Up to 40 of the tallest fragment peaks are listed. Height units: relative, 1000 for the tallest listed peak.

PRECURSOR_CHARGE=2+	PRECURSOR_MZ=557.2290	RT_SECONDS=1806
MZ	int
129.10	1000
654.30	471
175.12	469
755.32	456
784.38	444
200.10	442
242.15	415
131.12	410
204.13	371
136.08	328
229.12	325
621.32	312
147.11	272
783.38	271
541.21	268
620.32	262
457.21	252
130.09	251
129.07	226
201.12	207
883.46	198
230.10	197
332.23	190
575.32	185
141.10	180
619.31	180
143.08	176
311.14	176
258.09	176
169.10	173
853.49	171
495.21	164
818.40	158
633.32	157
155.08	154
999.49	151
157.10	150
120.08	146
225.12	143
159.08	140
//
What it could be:
- PC[Carbamidomethyl]TPYGC[Carbamidomethyl]MK: firm
Modifications: carbamidomethylation on C2 and carbamidomethylation on C7 | Chemical formula: C46H72N12O14S3 | Theoretical neutral mass: 1112.4453 Da | Mass error: -1.7 ppm | Cleavages seen: 4 of 8 | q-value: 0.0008 | From protein: Bifunctional protein FolD (folD, Q1LP48) | Protein positions: 139-147 | Organism: Cupriavidus metallidurans
Assigned peaks: 129.10 y1-H2O; 130.09 y1-NH3; 136.08 imm. Y; 147.11 y1; 230.10 a2; 258.09 b2; 495.21 y4; 755.32 y6

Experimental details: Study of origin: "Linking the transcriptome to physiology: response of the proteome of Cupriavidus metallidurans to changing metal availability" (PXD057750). Origin (species): Cupriavidus metallidurans CH34. Cupriavidus metallidurans CH34 and its plasmid-free derivative AE104 were challenged with a toxic metal mix or starved of metals with EDTA and compared with untreated controls. Label-free bottom-up proteomics measured the proteome changes after 3 hours (1.5 cell duplications), in soluble and membrane fractions. Digestion enzyme: trypsin. Fragmentation by HCD; spectra measured on Orbitrap Exploris 480.